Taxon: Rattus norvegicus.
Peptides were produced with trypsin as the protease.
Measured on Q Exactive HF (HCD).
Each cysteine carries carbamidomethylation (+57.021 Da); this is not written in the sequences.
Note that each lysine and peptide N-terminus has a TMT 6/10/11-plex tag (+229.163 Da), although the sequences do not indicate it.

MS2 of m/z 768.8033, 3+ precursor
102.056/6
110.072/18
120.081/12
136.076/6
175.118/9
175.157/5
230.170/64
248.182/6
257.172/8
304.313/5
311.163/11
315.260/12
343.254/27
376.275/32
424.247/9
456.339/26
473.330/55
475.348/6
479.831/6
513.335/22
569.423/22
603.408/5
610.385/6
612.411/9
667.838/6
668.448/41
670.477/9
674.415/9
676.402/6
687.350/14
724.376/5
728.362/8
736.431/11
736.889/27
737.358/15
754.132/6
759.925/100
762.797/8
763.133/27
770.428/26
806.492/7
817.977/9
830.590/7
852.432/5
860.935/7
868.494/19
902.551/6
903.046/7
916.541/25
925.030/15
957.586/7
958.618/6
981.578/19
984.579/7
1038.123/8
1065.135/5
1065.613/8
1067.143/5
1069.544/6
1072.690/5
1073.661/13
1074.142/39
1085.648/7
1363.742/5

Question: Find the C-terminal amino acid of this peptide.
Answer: Lysine (K).

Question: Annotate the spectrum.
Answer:
- imm E, 102.056
- imm F, 120.081
- cleaved tag, 230.170
- a1, 315.260
- b1, 343.254
- y1, 376.275
- b2, 456.339
- y2, 473.330
- y4^2+, 479.831
- b3, 569.423
- y6^2+, 610.385
- b4, 670.477
- y7^2+, 674.415
- prec-18^3+, 762.797
- prec-17^3+, 763.133
- y10^2+, 817.977
- y3, 830.590
- y11^2+, 868.494
- b12^2+, 916.541
- y12^2+, 925.030
- b7, 957.586
- y13^2+, 981.578
- y5, 1072.690
- b8, 1085.648

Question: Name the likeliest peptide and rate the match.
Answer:
1. LLITGTEQFNQKPK (confidence 0.99)

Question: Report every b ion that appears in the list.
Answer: b1, b2, b3, b4, b7, b8 and b12.

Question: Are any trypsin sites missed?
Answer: The peptide contains none.

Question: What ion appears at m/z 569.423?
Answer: Ion b3 is the peak at m/z 569.423: the first 3 residues (LLI), charge 1+.